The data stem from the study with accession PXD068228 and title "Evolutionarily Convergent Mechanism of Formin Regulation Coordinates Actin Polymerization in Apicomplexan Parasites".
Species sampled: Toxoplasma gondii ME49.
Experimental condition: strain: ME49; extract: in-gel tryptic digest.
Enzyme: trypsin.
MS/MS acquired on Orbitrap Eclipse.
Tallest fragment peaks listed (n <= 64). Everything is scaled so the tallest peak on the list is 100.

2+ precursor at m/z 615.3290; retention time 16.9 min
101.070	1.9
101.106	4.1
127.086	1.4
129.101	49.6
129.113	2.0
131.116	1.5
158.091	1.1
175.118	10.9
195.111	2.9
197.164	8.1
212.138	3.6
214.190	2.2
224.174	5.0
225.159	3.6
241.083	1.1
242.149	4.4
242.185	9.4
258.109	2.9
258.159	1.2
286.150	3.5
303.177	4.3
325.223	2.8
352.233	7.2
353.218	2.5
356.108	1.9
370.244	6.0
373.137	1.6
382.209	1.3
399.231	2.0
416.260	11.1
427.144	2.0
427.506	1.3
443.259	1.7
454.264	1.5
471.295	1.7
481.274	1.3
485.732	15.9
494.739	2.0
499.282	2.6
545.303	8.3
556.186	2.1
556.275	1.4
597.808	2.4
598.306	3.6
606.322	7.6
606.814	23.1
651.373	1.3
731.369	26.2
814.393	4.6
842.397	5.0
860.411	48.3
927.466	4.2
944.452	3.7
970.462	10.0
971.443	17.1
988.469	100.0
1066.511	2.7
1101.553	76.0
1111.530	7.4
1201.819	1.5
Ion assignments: 175.118 y1 | 303.177 y2 | 416.260 y3 | 545.303 y4 | 731.369 y6 | 860.411 y7 | 988.469 y8 | 494.739 y8 2+ | 1101.553 y9 | 242.185 b2 | 370.244 b3 | 499.282 b4 | 814.393 b7 | 927.466 b8 | 158.091 y1-NH3 | 286.150 y2-NH3 | 399.231 y3-NH3 | 842.397 y7-H2O | 970.462 y8-H2O | 971.443 y8-NH3 | 485.732 y8-H2O 2+ | 224.174 b2-H2O | 225.159 b2-NH3 | 352.233 b3-H2O | 353.218 b3-NH3 | 481.274 b4-H2O | 101.106 a1 | 214.190 a2 | 471.295 a4 | 606.322 p-H2O 2+ | 606.814 p-NH3 2+ | 242.149 internal LQ | 258.109 internal QE | 373.137 internal QED | 101.070 immonium Q | 129.113 immonium R
Peptide: KLQEDAELQR
How sure: 0.99
Mods: none | Elemental formula: C51H88N16O19 | Precursor mass error: +1.9 ppm | Intensity explained: 80% | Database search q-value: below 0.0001 | From protein: U2 small nuclear ribonucleoprotein family protein, putative (TGME49_205010, S8F8W2) | Protein positions: 164-173 | Organism: Toxoplasma gondii | Order taken from the database: D5-A6